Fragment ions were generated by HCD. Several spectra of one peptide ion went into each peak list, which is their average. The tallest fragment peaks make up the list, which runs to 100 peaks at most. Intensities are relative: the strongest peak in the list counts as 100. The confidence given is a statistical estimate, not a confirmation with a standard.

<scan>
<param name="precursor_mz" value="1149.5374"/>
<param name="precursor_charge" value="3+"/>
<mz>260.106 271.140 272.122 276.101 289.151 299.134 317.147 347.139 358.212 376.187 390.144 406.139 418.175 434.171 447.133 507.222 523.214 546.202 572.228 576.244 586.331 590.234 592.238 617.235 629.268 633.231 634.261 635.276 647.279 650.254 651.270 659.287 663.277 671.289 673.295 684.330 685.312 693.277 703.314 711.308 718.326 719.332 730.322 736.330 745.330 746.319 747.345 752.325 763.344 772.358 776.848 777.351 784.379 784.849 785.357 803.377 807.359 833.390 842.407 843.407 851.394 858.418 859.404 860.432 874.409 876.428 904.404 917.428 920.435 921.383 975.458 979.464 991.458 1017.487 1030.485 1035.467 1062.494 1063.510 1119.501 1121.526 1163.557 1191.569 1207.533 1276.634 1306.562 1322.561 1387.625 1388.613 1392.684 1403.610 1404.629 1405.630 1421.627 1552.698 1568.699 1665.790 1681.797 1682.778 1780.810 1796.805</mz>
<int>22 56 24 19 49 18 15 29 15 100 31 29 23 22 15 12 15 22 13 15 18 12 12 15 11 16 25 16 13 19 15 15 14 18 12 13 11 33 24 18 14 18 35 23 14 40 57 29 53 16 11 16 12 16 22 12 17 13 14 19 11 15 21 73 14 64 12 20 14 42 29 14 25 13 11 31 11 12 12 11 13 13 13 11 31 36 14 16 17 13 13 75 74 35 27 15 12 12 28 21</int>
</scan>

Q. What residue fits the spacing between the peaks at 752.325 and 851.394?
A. The residue matching the gap of 99.069 is valine (V), residue mass 99.068.

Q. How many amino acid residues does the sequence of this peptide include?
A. The peptide has 33 residues.

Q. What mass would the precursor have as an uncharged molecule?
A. That works out to 3445.590 Da: (m/z − 1.00728) × 3.

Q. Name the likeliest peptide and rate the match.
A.
- SGMNPFLLDSEDVFIDLLTDSGTGAVTQSM(+15.99)QAA: 0.85
- SGM(+15.99)NPFLLDSEDVFIDLLTDSGTGAVTQSMQAA: 0.10
Localization is not certain.

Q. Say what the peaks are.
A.
| m/z | ion |
|---|---|
| 271.14 | y3-H2O |
| 272.12 | y3-NH3 |
| 276.10 | b3 |
| 289.15 | y3 |
| 299.13 | internal TQS-H2O |
| 317.15 | internal TQS |
| 347.14 | internal M(+15.99)QA |
| 358.21 | internal PFL |
| 376.19 | internal FID |
| 390.14 | b4 |
| 418.18 | y4-H2O |
| 434.17 | internal SM(+15.99)QA |
| 447.13 | internal DSED |
| 523.21 | y5 |
| 586.33 | internal PFLLD |
| 617.24 | b6-NH3 |
| 634.26 | b6 |
| 651.27 | y6 |
| 730.32 | b7-NH3 |
| 747.35 | b7 |
| 752.33 | y7 |
| 833.39 | y8-H2O |
| 843.41 | b8-NH3 |
| 851.39 | y8 |
| 860.43 | b8 |
| 975.46 | b9 |
| 1062.49 | b10 |
| 1063.51 | b10 isotope |
| 1119.50 | y12-H2O |
| 1207.53 | y13-NH3 |
| 1306.56 | b12 |
| 1322.56 | y14-NH3 |
| 1387.63 | b13-H2O |
| 1388.61 | b13-NH3 |
| 1405.63 | b13 |
| 1552.70 | b14 |
| 1665.79 | b15 |
| 1780.81 | b16 |